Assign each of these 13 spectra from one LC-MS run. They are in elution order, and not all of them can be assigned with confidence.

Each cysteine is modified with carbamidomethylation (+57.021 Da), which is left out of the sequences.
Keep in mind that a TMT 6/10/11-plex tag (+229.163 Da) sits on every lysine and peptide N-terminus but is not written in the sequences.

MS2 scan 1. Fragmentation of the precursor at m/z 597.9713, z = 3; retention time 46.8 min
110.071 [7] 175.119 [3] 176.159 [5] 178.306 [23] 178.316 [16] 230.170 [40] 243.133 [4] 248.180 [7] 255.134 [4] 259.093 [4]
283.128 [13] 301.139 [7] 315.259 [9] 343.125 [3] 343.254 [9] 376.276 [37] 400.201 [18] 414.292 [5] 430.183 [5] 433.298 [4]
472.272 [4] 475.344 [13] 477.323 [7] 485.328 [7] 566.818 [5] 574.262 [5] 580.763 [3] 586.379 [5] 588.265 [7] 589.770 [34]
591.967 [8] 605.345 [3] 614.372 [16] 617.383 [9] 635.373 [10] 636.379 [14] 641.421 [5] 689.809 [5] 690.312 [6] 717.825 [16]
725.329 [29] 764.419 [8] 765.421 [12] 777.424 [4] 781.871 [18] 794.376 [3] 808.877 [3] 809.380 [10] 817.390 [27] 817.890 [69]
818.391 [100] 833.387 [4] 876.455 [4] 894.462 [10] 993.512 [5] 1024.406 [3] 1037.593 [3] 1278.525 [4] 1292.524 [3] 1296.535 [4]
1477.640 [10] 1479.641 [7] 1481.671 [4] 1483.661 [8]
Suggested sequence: IAAEYSECPSGK with a sodium ion in place of a proton (+21.982 Da) (unlocalised) 90%
From protein: Peptidyl-prolyl cis-trans isomerase (At1g26550, A0A178WE75)
Peak assignments: 230.170 = tag ion, 315.259 = a1, 343.254 = b1, 376.276 = y1, 414.292 = b2, 433.298 = y2, 485.328 = b3, 580.763 = y8-18(2+), 586.379 = a4, 589.770 = y8(2+), 591.967 = precursor-18(3+), 614.372 = b4, 617.383 = y4, 689.809 = y10(2+), 690.312 = y10(2+) 13C, 725.329 = y11(2+)

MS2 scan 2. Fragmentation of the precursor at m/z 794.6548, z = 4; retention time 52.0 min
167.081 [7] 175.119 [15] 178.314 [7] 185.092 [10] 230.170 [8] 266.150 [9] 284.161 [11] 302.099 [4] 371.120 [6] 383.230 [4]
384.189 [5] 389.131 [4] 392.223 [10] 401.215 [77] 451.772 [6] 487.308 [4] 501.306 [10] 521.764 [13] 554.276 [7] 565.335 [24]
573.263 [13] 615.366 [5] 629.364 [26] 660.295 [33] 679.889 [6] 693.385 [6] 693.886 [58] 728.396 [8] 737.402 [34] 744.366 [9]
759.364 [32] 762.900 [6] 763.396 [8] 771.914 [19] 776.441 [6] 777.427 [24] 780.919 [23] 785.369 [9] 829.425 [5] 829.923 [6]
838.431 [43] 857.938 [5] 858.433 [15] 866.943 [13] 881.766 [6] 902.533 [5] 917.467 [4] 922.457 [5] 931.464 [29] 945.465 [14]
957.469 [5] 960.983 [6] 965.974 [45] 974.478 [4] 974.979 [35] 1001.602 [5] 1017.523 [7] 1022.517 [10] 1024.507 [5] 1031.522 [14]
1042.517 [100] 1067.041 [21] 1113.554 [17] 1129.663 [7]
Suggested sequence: KEGEVQQESSN[+0.9840]GESLAPSVVSGDPER selected as M+1 90%
Monoisotopic mass: 3173.5730 Da
Bonds covered: 20 of 25
Peak assignments: 167.081 = int PS-18, 175.119 = y1, 185.092 = int PS, 230.170 = tag ion, 266.150 = int PSV-18, 284.161 = int PSV, 302.099 = int N[+0.9840]GE, 383.230 = int PSVV, 384.189 = y3-17, 389.131 = int SN[+0.9840]GE, 401.215 = y3, 451.772 = b4(2+), 501.306 = b5(2+), 521.764 = y10(2+), 565.335 = b6(2+), 573.263 = y5, 629.364 = b7(2+), 660.295 = y6, 693.886 = b8(2+), 728.396 = b9-18(2+), 737.402 = b9(2+), 759.364 = y7, 771.914 = b10-18(2+), 780.919 = b10(2+), 829.425 = b11-18(2+), 829.923 = b11-17(2+), 838.431 = b11(2+), 857.938 = b12-18(2+), 858.433 = y8, 866.943 = b12(2+), 902.533 = b4, 922.457 = b13-18(2+), 931.464 = b13(2+), 945.465 = y9, 965.974 = b14-18(2+), 974.979 = b14(2+), 1001.602 = b5, 1022.517 = b15-18(2+), 1024.507 = y10-18, 1031.522 = b15(2+), 1042.517 = y10, 1067.041 = b16(2+), 1113.554 = y11, 1129.663 = b6

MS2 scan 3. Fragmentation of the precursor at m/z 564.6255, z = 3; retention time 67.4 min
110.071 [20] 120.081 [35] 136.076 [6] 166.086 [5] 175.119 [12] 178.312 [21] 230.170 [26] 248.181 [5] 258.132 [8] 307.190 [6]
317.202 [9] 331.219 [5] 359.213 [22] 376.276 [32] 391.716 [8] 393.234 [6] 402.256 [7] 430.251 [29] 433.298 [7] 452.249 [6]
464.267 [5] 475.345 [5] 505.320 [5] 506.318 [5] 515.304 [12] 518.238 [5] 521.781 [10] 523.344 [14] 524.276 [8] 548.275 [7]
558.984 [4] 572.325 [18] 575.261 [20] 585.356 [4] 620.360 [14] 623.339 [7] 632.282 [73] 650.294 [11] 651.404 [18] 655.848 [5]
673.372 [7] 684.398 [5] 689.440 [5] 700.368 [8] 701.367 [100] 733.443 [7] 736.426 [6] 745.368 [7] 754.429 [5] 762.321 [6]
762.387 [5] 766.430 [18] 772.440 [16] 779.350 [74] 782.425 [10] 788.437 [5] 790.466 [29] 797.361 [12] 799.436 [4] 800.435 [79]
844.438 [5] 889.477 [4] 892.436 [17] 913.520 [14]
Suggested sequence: SPTGEVIFGGET[-18.0106]MR 65%; SPTGEVIFGGE[-18.0106]TMR 25%
These differ only in where the modification sits.
From protein: Photosystem II CP43 reaction center protein (psbC, P56778)
Peak assignments, assuming the first: 120.081 = imm(F), 175.119 = y1, 230.170 = tag ion, 317.202 = b1, 515.304 = b3, 518.238 = y4, 572.325 = b4, 575.261 = y5, 632.282 = y6, 673.372 = a5, 701.367 = b5, 762.321 = y7-17, 772.440 = a6, 779.350 = y7, 782.425 = b6-18, 800.435 = b6, 892.436 = y8, 913.520 = b7

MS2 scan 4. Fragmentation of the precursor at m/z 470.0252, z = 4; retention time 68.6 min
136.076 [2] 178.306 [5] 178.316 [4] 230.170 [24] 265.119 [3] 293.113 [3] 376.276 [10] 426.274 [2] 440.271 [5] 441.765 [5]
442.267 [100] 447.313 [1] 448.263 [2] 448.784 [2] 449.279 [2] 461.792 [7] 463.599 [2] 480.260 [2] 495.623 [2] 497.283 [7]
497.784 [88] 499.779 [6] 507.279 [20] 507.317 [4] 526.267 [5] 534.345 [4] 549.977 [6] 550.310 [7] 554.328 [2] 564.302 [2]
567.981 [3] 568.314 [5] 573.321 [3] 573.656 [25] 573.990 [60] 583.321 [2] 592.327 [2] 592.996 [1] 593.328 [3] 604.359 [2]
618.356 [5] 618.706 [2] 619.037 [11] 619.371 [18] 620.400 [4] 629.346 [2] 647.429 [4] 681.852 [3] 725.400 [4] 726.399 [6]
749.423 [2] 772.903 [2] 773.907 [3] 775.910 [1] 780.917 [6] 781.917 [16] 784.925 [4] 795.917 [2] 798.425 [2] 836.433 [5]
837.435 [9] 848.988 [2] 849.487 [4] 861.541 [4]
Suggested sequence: none found

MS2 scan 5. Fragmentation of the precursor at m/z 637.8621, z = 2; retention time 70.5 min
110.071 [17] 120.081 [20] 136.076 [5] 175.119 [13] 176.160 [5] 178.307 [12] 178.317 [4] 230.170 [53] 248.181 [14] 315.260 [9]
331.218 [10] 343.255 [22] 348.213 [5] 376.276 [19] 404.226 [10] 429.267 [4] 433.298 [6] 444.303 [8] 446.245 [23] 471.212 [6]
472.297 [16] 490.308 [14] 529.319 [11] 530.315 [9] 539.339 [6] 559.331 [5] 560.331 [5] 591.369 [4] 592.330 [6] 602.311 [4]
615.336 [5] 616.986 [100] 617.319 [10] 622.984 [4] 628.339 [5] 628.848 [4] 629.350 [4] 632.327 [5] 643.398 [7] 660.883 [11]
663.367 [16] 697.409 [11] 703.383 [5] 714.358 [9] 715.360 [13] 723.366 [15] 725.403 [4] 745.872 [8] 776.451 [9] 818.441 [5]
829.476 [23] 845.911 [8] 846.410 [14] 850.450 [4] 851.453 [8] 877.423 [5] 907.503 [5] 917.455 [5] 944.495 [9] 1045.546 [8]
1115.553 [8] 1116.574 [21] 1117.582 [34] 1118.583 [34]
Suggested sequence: TDWLD[-18.0106]GK 90%
Monoisotopic mass: 1273.7072 Da
Bonds covered: 6 of 6
Peak assignments: 230.170 = tag ion, 331.218 = b1, 376.276 = y1, 433.298 = y2, 446.245 = b2, 530.315 = y3, 629.350 = precursor-17(2+), 632.327 = b3, 643.398 = y4, 829.476 = y5

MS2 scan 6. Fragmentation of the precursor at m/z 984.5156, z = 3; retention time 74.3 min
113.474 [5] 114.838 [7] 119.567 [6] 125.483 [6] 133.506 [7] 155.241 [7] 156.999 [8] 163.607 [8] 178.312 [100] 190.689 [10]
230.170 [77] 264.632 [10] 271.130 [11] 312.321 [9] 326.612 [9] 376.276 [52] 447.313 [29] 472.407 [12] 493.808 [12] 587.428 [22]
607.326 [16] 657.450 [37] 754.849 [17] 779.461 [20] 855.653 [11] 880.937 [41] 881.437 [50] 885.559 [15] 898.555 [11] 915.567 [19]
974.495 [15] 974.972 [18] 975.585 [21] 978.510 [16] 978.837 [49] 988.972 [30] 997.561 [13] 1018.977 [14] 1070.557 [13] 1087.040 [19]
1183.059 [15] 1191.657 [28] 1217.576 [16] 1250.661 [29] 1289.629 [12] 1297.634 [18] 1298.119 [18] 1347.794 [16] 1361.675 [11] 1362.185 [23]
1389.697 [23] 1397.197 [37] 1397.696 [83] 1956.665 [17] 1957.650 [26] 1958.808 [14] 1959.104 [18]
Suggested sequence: KAQEAMQSSGFDSEPVFNAAK and a sodium ion in place of a proton (+21.982 Da), position not fixed by the fragments 40%
Peak assignments: 230.170 = tag ion, 376.276 = y1, 447.313 = y2, 493.808 = b5(2+), 587.428 = b1, 779.461 = y5, 880.937 = b12(2+), 881.437 = b12(2+) 13C, 915.567 = b4, 975.585 = y7, 978.510 = precursor-18(3+), 978.837 = precursor-17(3+), 988.972 = b14(2+), 1018.977 = y17(2+), 1087.040 = b16(2+), 1183.059 = y20(2+), 1191.657 = y9

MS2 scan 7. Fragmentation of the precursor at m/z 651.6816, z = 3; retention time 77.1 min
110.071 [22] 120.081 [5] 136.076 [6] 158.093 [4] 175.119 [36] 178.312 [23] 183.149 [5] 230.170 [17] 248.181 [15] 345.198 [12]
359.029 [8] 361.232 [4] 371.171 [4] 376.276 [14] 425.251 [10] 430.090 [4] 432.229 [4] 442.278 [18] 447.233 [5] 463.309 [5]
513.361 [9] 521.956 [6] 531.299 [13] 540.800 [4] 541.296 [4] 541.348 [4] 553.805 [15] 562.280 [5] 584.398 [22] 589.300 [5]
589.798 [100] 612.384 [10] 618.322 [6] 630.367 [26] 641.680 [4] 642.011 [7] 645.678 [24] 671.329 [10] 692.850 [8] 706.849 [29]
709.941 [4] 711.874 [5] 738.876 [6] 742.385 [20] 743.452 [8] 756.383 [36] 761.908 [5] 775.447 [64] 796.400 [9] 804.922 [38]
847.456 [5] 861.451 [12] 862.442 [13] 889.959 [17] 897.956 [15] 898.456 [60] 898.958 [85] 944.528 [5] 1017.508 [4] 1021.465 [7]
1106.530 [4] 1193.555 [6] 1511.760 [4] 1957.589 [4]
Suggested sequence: DSVVLSGGPDYAVPLGR, carrying a sodium ion in place of a proton (+21.982 Da) at an undetermined site 90%
Peak assignments: 136.076 = imm(Y), 158.093 = y1-17, 175.119 = y1, 230.170 = tag ion, 345.198 = b1, 425.251 = y4-17, 432.229 = b2, 442.278 = y4, 531.299 = b3, 541.348 = y5, 562.280 = y11(2+), 612.384 = y6, 630.367 = b4, 645.678 = precursor-18(3+), 711.874 = y14(2+), 743.452 = b5, 775.447 = y7, 804.922 = y16(2+), 944.528 = b8, 1106.530 = y11-17, 1193.555 = y12-17, 1511.760 = b13

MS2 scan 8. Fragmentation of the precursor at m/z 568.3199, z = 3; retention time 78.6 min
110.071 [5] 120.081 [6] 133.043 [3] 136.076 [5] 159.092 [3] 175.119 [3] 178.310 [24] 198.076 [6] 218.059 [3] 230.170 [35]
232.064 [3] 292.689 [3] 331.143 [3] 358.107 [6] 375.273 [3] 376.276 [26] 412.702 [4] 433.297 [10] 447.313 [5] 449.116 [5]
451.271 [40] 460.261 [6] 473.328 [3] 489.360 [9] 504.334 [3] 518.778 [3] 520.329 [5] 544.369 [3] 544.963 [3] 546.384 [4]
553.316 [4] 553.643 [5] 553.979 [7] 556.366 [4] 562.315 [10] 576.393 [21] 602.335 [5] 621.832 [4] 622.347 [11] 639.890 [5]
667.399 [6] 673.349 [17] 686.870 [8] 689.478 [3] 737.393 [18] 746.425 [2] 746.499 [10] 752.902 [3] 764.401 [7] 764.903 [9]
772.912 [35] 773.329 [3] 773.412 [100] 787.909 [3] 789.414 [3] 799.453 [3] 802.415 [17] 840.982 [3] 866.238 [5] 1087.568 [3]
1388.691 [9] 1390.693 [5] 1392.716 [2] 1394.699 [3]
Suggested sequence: none found

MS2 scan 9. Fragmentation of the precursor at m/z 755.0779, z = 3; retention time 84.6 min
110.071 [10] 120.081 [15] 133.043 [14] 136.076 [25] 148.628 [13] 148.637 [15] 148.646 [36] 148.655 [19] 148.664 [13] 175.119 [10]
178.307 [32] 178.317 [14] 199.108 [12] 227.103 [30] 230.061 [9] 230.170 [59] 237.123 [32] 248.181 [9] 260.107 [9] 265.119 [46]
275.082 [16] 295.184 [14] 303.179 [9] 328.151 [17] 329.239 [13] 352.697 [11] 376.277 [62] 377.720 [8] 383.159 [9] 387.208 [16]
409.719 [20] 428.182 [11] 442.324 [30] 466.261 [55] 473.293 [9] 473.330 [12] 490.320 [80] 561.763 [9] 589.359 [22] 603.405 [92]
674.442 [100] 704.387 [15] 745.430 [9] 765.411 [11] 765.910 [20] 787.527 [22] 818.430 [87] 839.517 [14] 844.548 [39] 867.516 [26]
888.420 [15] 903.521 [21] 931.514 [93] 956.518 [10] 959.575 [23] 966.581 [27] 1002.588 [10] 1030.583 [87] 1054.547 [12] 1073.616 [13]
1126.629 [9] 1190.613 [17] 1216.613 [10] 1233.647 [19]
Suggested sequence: VIM[+15.9949]DNLVCNN[+0.9840]GLALNK 99%
Monoisotopic mass: 2262.2118 Da
Bonds covered: 15 of 15
Peak assignments: 133.043 = imm(C(cam)), 230.170 = tag ion, 260.107 = int VC, 275.082 = int CN, 329.239 = b1, 376.277 = y1, 442.324 = b2, 473.293 = y2-17, 490.320 = y2, 589.359 = b3, 603.405 = y3, 674.442 = y4, 704.387 = b4, 787.527 = y5, 818.430 = b5, 844.548 = y6, 867.516 = b6-64, 903.521 = a6, 931.514 = b6, 959.575 = y7, 966.581 = b7-64, 1002.588 = a7, 1030.583 = b7, 1073.616 = y8, 1190.613 = b8, 1216.613 = y9-17, 1233.647 = y9

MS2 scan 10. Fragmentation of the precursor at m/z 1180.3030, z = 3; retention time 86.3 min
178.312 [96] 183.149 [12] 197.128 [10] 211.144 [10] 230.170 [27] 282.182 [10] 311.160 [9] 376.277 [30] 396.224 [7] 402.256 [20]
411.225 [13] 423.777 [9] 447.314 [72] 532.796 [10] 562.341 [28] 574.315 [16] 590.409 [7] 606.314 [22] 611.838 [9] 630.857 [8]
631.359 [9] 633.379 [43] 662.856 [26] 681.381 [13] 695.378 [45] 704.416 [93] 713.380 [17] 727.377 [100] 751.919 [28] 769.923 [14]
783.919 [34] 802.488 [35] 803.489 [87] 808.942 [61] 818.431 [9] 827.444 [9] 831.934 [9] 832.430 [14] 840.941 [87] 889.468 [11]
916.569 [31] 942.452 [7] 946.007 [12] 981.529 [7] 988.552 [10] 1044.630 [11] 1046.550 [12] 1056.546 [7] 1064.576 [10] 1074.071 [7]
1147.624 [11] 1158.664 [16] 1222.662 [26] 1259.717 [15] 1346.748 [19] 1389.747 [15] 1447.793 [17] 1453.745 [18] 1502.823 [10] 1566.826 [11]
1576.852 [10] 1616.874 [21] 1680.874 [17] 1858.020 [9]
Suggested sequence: KTDCTM[+15.9949]LEINPLAETSTNQLVAADAK selected as M+1 99%
Monoisotopic mass: 3536.8675 Da
Bonds covered: 21 of 25
Peak assignments: 183.149 = int PL-28, 211.144 = int PL, 230.170 = tag ion, 282.182 = int PLA, 376.277 = y1, 396.224 = int NPLA, 402.256 = b3(2+), 411.225 = int PLAE, 447.314 = y2, 532.796 = b5(2+), 562.341 = y3, 606.314 = b6(2+), 633.379 = y4, 662.856 = b7(2+), 704.416 = y5, 727.377 = b8(2+), 783.919 = b9(2+), 831.934 = b10-18(2+), 832.430 = b10-17(2+), 840.941 = b10(2+), 889.468 = b11(2+), 916.569 = y7, 946.007 = b12(2+), 981.529 = b13(2+), 1044.630 = y8, 1064.576 = b5, 1147.624 = b6-64, 1158.664 = y9, 1259.717 = y10, 1346.748 = y11, 1389.747 = b8-64, 1447.793 = y12, 1453.745 = b8, 1502.823 = b9-64, 1566.826 = b9, 1576.852 = y13, 1616.874 = b10-64, 1680.874 = b10, 1858.020 = y16

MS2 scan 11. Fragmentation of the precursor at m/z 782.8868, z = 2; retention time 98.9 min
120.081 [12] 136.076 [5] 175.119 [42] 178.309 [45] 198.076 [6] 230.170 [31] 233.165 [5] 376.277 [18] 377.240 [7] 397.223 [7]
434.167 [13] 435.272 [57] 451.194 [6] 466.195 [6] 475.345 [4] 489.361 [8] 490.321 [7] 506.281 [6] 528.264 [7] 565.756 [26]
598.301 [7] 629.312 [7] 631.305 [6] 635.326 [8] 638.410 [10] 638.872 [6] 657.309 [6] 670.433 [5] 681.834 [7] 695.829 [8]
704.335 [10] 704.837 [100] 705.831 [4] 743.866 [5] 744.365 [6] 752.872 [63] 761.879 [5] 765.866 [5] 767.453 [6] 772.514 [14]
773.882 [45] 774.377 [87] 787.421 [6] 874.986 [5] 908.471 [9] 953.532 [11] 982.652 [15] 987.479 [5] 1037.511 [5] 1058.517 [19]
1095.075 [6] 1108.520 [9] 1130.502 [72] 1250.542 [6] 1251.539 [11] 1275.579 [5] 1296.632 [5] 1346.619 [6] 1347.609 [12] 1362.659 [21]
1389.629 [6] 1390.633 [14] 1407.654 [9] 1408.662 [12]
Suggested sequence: FEELNMDLFR, carrying a sodium ion in place of a proton (+21.982 Da) at an undetermined site 90%
Peak assignments: 120.081 = imm(F), 175.119 = y1, 230.170 = tag ion, 377.240 = b1, 435.272 = y3, 528.264 = b2, 629.312 = a3, 657.309 = b3, 773.882 = precursor-18(2+), 774.377 = precursor-17(2+), 908.471 = y7, 1037.511 = y8, 1130.502 = b7

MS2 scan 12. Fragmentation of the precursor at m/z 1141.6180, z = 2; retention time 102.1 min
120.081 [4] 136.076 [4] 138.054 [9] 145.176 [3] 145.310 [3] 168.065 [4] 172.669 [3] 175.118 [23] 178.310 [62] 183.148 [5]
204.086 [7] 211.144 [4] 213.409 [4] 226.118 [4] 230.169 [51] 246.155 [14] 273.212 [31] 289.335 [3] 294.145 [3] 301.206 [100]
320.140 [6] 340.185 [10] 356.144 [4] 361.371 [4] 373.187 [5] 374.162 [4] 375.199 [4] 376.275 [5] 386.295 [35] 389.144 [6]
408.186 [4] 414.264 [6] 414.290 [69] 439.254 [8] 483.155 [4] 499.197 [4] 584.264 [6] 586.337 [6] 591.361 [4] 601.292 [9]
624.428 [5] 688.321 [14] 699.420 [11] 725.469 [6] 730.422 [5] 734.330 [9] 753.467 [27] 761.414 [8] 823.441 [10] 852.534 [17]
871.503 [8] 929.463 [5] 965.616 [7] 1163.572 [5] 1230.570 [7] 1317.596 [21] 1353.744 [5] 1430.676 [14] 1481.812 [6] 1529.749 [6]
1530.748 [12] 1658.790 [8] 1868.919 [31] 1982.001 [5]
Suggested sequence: ALPLEVISN[-17.0265]GFQISPEEAR 70%
Peak assignments: 120.081 = imm(F), 175.118 = y1, 183.148 = int LP-28, 211.144 = int LP, 230.169 = tag ion, 246.155 = y2, 273.212 = a1, 301.206 = b1, 340.185 = int PLE, 356.144 = int PEE, 375.199 = y3, 386.295 = a2, 389.144 = int SN[-17.0265]GF, 414.290 = b2, 439.254 = int PLEV, 584.264 = y5-17, 601.292 = y5, 624.428 = b4, 688.321 = y6, 725.469 = a5, 753.467 = b5, 852.534 = b6, 929.463 = y8, 965.616 = b7, 1230.570 = y11, 1317.596 = y12, 1353.744 = b11, 1430.676 = y13, 1481.812 = b12, 1529.749 = y14, 1658.790 = y15, 1868.919 = y17, 1982.001 = y18

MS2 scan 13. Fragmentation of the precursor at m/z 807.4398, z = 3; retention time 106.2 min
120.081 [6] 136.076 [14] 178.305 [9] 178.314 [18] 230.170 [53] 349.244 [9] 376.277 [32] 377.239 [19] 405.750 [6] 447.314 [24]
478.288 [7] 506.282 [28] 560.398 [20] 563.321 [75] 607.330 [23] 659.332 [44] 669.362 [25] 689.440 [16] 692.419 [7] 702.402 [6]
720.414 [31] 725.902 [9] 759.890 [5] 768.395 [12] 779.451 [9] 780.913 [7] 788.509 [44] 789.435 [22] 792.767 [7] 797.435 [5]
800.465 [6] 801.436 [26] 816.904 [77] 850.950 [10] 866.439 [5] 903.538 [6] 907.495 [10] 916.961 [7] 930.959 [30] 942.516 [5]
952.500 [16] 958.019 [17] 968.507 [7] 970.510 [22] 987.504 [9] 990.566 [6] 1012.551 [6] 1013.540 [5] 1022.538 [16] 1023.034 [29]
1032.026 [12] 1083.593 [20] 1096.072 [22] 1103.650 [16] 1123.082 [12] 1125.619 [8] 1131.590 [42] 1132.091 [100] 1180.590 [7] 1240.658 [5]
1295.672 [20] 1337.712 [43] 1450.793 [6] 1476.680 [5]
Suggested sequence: none found

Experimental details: Organism: Arabidopsis thaliana. The protease used was trypsin. Fragment spectra were generated by HCD and measured on Orbitrap Fusion Lumos.